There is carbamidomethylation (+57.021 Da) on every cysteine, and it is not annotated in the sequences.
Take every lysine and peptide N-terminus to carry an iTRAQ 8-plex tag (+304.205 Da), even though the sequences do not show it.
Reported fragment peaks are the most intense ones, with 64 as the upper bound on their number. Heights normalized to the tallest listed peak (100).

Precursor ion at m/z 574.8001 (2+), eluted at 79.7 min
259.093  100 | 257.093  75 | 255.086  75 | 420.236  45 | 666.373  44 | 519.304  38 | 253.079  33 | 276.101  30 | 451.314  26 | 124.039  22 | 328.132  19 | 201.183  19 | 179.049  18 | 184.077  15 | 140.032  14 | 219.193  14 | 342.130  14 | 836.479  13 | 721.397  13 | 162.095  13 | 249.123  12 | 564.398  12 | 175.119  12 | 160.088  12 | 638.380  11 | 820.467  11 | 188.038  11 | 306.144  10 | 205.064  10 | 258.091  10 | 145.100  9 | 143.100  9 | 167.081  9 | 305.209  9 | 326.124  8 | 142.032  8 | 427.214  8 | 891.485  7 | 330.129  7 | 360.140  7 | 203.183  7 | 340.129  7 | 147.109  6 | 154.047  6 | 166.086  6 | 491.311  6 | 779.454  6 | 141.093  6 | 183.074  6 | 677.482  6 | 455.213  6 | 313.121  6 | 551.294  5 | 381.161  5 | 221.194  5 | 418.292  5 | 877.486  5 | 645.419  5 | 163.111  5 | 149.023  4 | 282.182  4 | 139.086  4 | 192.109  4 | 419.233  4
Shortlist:
1. DVFLGM(+15.99)F (99%)
Formula: C47[13C]7H81N10[15N]O14S
Precursor mass error: -2.9 ppm
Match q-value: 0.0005
Protein: Albumin (ALB, P02768)
Residues whose order the peaks leave open: none
Identified fragments: 166.086 -> y1, 249.123 -> y2-CH4SO, 305.209 -> cleaved tag, 306.144 -> y3-CH4SO, 313.121 -> y2, 420.236 -> b1, 491.311 -> a2, 519.304 -> b2, 638.380 -> a3, 666.373 -> b3, 779.454 -> b4, 836.479 -> b5

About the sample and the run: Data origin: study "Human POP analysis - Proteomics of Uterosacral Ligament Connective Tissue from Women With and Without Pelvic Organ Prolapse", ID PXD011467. The material is from Homo sapiens. The proteins underwent trypsin digestion. The experiment used Q Exactive as its mass spectrometer.